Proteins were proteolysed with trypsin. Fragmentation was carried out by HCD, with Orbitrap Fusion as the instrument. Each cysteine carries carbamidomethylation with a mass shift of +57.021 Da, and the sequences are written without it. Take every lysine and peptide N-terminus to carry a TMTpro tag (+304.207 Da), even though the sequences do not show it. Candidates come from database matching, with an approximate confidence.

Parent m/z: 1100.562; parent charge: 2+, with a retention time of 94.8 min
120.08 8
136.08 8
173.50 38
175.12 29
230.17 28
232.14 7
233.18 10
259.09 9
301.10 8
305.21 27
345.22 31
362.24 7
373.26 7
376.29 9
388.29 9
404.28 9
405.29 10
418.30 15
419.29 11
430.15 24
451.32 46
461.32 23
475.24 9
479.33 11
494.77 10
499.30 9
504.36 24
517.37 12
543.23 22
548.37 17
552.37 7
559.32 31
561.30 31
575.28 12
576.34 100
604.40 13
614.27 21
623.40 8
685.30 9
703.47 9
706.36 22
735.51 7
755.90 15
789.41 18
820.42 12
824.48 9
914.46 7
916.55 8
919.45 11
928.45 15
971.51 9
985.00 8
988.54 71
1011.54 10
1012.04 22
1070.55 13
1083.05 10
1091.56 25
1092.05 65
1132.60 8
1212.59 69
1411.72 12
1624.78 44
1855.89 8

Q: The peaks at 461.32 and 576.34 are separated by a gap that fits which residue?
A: That is a gap of 115.02, so it matches aspartate (D) (residue mass 115.03).

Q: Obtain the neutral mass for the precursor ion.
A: Multiplying (m/z − 1.00728) by 2 gives a neutral mass of 2199.109 Da.

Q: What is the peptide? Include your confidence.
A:
* RDPLSDFFEVESELGR - secure

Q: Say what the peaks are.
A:
ion	m/z
imm F	120.08
y1	175.12
y2	232.14
whole tag	305.21
y3	345.22
b1	461.32
b2-NH3	559.32
y5	561.30
b2	576.34
b9 2+	706.36
b10 2+	755.90
y7	789.41
b11 2+	820.42
b13-H2O 2+	919.45
b13 2+	928.45
b6-NH3	971.51
b14 2+	985.00
b6	988.54
prec-H2O 2+	1091.56
prec-NH3 2+	1092.05
y10	1212.59
b9	1411.72
y14	1624.78
b13	1855.89

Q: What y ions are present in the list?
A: y1, y2, y3, y5, y7, y10 and y14.

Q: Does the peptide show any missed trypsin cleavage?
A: 1, on the C-terminal side of R1.

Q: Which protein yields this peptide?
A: Calcium/calmodulin-dependent protein kinase type IV (Camk4, P13234), residues 35 to 50; it is shared, with other genes numbering 1.